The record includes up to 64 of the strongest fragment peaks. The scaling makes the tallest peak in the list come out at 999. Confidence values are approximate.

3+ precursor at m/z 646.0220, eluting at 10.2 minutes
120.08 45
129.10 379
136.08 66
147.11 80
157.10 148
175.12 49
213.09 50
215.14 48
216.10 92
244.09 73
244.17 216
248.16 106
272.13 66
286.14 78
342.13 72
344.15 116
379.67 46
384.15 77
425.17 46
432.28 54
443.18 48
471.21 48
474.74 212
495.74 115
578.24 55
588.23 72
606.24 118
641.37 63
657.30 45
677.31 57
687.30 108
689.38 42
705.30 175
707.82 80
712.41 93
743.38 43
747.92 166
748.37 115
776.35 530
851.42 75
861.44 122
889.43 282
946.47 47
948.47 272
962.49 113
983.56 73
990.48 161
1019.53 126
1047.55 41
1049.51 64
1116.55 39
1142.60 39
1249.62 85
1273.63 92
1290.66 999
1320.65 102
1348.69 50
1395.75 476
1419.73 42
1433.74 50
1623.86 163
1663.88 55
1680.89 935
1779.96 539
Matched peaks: 147.11 y1 +K, 248.16 y2 +T, 432.28 y4 +AL, 689.38 y6 +QE, 1142.60 y10, 1395.75 y12 +PR, 747.92 y13^2 +V, 1623.86 y14 +E, 1680.89 y15 +G, 1779.96 y16 +V, 157.10 b2 +GV, 129.10 a2, 286.14 internal VGE
Putative peptide: GVVGEVPRPEQVQEALTK
P(correct): 99%
Molecular formula: C84H142N24O28 | Explained intensity: 35% | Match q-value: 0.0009 | Neutral mass: 1935.044 Da

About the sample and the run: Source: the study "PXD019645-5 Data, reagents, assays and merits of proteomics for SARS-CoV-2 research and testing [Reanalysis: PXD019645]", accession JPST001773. Cell lysate digested and fractionated offline (about 48 fractions); fractions analysed by LC-MS/MS on an Orbitrap Fusion Lumos, processed with MaxQuant. Peptides were generated by digestion with trypsin. Instrument of acquisition: Orbitrap Fusion Lumos.